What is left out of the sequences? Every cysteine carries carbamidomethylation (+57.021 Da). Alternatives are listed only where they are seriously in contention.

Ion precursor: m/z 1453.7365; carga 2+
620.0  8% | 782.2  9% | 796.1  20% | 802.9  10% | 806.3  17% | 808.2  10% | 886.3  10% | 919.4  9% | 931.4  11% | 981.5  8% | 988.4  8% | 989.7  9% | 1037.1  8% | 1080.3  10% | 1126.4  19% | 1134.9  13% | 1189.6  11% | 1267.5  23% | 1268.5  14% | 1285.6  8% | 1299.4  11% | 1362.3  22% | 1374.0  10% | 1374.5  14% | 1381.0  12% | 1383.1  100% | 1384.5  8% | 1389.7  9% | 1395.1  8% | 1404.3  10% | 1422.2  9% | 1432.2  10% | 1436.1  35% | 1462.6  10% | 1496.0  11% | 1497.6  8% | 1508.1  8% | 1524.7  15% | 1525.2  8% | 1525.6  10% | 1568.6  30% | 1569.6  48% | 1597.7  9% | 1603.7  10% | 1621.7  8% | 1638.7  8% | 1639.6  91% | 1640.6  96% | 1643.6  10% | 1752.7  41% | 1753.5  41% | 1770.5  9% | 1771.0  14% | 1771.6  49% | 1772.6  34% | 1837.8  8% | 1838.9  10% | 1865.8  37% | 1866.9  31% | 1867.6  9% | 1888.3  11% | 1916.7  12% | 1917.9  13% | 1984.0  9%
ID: AAPFAQGSTPIIIAWDYNALSWGESLK 90%
Formula: C136H200N32O39
Cleavages seen: 9 of 26
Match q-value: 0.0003
Precursor neutral mass: 2905.458 Da
What each peak is: y7 at 806.3; y8 at 919.4; a12 at 1126.4; y11 or b13 at 1267.5; y25^2 at 1383.1; b15 at 1524.7; y13 at 1568.6; y14 at 1639.6; y14 13C at 1640.6; y15 at 1752.7; y16 at 1865.8; y16 13C at 1866.9; b18 at 1916.7; b18 13C at 1917.9

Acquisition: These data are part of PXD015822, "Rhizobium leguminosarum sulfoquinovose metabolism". Sampled organism(s): Rhizobium cf. leguminosarum. Sample conditions: material: whole cell lysate; treatment: sulfoquinovose. Proteolytic enzyme: trypsin. Acquisition: CID on LTQ Orbitrap Elite. MS2 resolution: low (0.5 m/z tolerance).